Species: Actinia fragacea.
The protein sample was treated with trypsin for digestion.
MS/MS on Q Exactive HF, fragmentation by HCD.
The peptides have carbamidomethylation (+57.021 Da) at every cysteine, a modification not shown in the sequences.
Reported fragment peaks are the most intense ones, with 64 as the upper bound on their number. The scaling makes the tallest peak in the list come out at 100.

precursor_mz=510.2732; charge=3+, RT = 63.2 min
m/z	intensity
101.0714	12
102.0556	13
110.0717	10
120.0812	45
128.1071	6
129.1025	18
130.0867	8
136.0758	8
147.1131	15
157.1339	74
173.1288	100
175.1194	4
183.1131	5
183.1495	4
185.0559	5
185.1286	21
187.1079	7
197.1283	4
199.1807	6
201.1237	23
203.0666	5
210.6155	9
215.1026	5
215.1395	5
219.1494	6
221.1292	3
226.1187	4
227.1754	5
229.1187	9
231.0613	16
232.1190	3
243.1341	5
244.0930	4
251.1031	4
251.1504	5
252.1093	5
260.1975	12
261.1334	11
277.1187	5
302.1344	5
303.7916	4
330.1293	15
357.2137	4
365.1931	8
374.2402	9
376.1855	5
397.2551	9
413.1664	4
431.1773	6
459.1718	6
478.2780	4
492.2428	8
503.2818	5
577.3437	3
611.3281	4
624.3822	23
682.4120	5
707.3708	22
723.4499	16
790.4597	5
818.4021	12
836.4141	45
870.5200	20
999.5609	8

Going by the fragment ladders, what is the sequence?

The precursor has m/z 510.2732 and charge 3+, which gives a neutral mass of 1527.798 Da.

y series from the C-terminal end, starting value H2O + H+ (19.018):
y1 147.1131: +128.0953 = K
y2 260.1975: +113.0844 = L/I
y3 397.2551: +137.0576 = H
y5 624.3822: +227.1271 = a gap consistent with A + R, or L/I + N, or Q + V
y6 723.4499: +99.0677 = V
y7 870.5200: +147.0701 = F
y8 999.5609: +129.0409 = E
Mass difference, last y ion to MH+: 529.24 = a gap of unknown composition

b ions: N-terminus first, starting mass one proton (1.007):
b2 201.1237: +200.1164 = a gap consistent with L/I + S, or T + V
b4 431.1773: +230.0536 = a mass that would fit D + D

Between the cleavages of b 431.1773 and y 999.5609, by the precursor mass: 99.07 = V

Together the steps give {200.1164}{230.0536}VEFV{227.1271}HLK, with each open stretch written as its mass. Leu and Ile weigh the same, so both are written L.

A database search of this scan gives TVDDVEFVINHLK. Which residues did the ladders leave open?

200.1164 Da is TV, whose residues add up to 200.116.
230.0536 Da is DD, whose residues add up to 230.054.
227.1271 Da is IN, whose residues add up to 227.127.
The peptide's calculated mass is 1527.793 Da.

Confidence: 99%
Peak assignments: 147.1131 [y1 +K], 260.1975 [y2 +L], 397.2551 [y3 +H], 624.3822 [y5 +IN], 723.4499 [y6 +V], 870.5200 [y7 +F], 999.5609 [y8 +E], 201.1237 [b2 +TV], 431.1773 [b4 +DD], 129.1025 [y1-H2O], 130.0867 [y1-NH3], 183.1131 [b2-H2O], 413.1664 [b4-H2O], 173.1288 [a2], 330.1293 [int VDD], 365.1931 [int INH], 376.1855 [int VEF], 459.1718 [int DDVE], 478.2780 [int INHL], 102.0556 [Imm-E], 110.0717 [Imm-H], 120.0812 [Imm-F]